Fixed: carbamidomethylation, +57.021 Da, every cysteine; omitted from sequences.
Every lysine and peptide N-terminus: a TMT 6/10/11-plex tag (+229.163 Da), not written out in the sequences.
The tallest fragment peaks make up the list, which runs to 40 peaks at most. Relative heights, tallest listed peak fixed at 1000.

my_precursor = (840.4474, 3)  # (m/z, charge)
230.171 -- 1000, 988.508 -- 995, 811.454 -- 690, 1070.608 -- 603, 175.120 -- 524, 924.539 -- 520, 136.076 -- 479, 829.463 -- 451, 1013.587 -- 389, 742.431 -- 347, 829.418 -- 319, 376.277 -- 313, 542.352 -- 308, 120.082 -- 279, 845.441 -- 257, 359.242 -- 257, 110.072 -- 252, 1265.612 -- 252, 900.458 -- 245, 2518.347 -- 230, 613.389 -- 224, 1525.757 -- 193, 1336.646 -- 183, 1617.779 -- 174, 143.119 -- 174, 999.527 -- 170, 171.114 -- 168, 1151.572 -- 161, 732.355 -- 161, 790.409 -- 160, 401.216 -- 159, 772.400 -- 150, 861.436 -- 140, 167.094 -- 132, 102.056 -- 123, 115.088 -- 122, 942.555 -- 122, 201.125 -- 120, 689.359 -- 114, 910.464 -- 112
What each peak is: 230.171 whole tag; 988.508 y10+; 811.454 b6-H2O+; 1070.608 b9+; 175.120 y1+; 924.539 b7-H2O+; 136.076 imm Y; 829.463 b6+; 1013.587 b8+; 742.431 b5+; 542.352 b3+; 359.242 y3+; 1265.612 y12+; 613.389 b4+; 1336.646 y13+; 143.119 internal-GL-CO; 171.114 internal-GL; 1151.572 y11+; 790.409 y8+; 772.400 y8-H2O+; 102.056 imm E; 942.555 b7+; 201.125 internal-SL; 689.359 y7+
Rank 1: QALAESLAGLANYPTTAGSDALR
How sure: 99%
Calculated mass: 2518.3230 Da | Precursor error: -1.1 ppm | Matched intensity: 72% | Bond coverage: 15 of 22 | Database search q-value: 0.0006 | Observed mass: 2518.320 Da | Stretches of unproven order: Q1-L3, P14-T15, A17-D20, A21-L22

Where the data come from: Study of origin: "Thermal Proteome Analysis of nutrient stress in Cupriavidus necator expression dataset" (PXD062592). The analysed material came from Cupriavidus necator H16. Digestion: trypsin. Recorded on Q Exactive. These are deconvoluted peaks, so an ion of higher charge, the precursor included, can appear at its 1+ m/z.